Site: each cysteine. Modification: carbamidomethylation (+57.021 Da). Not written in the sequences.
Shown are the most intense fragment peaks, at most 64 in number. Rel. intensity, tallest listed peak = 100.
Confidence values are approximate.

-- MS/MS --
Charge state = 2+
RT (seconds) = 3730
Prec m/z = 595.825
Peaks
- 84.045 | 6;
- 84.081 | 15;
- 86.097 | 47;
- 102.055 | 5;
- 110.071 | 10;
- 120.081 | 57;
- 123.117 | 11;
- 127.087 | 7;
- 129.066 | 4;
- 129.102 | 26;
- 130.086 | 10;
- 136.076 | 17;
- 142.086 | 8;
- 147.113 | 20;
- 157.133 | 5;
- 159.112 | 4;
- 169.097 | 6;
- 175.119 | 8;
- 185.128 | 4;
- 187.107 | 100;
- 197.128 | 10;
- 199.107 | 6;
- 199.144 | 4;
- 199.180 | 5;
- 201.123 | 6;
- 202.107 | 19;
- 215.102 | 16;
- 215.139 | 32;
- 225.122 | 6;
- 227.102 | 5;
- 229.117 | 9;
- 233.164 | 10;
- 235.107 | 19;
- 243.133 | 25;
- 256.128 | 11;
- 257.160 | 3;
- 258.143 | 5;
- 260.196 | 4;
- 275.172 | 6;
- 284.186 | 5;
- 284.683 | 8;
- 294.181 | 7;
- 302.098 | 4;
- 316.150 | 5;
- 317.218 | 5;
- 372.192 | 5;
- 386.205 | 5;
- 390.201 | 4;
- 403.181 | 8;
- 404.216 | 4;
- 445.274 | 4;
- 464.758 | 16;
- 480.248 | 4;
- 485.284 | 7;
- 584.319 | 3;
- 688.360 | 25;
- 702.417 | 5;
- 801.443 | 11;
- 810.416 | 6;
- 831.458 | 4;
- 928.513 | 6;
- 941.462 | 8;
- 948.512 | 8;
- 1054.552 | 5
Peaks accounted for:
84.045	imm. E-H2O
84.081	imm. K-NH3
86.097	imm. L/I
102.055	a1
120.081	imm. F
129.102	y1-H2O
130.086	y1-NH3
147.113	y1
215.139	a2
225.122	b2-H2O
243.133	b2
257.160	y2-H2O
258.143	y2-NH3
275.172	y2
372.192	b3-H2O
386.205	y3-H2O
390.201	b3
404.216	y3
688.360	y6
801.443	y7
948.512	y8
Peptide candidates:
1. ELFLGNIEQK [0.99]
Molecular formula: C54H87N13O17 | Calculated monoisotopic mass: 1189.6343 Da | Explained intensity: 43% | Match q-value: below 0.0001 | Taxon: Mus musculus
Probably co-isolated: DVSSVELLMNNHQGIK [z=3] - b2 215.102, y2 260.196, y3 317.218, y4 445.274, y7 810.416, y8 941.462

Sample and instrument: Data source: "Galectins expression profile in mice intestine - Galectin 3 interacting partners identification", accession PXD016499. The sample was prepared from Mus musculus. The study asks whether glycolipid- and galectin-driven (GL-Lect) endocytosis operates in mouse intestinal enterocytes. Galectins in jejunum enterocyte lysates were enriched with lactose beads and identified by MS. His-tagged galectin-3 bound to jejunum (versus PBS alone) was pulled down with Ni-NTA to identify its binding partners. Sample conditions: strain: C57BL/6; material: jejunum enterocytes. The proteins underwent trypsin digestion. Frag. method: HCD.